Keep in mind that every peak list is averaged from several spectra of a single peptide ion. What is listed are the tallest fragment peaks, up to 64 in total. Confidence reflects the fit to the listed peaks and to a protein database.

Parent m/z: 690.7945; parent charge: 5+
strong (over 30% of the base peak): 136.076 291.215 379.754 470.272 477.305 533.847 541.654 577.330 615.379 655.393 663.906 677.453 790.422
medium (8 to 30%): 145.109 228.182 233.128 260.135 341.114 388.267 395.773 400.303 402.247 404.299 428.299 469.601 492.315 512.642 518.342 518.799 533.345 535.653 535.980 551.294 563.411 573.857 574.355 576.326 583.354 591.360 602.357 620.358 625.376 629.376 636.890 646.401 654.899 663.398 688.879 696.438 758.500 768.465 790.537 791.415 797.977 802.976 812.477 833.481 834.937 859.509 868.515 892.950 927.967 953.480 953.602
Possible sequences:
  (itraq4)-K(itraq4)ILDYDK(itraq4)INSIC(cam)NNPYLYINK(itraq4)K(itraq4), 99%
PTMs: an iTRAQ 4-plex tag on the N-terminus, an iTRAQ 4-plex tag on K1, an iTRAQ 4-plex tag on K7, carbamidomethylation on C12, an iTRAQ 4-plex tag on K21 and an iTRAQ 4-plex tag on K22; Elemental formula: C144[13C]15H257N36[15N]5O41S; Calculated mass: 3448.9361 Da; Cleavages seen: 14 of 21; Order taken from the database: K1-D4, Y5-D6, I8-N9, C12-N14
What each peak is: imm Y (136.08); intact tag (145.11); y1 (291.22); b4++ (379.75); y4++ (395.77); y5++ (477.31); b9+++ (512.64); b6++ (518.80); y6++ (533.85); b10+++ (541.65); int YDK(itraq4) (551.29); y2 (563.41); y7++ (615.38); b7++ (654.90); y8-NH3++ (655.39); int YINK(itraq4) (663.40); y8++ (663.91); y3 (677.45); b4 (758.50); b9++ (768.47); y4 (790.54); b10-H2O++ (802.98); b11-H2O++ (859.51); b11++ (868.52); y5 (953.60)

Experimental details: Species: Plasmodium falciparum. How were the ions fragmented? By HCD.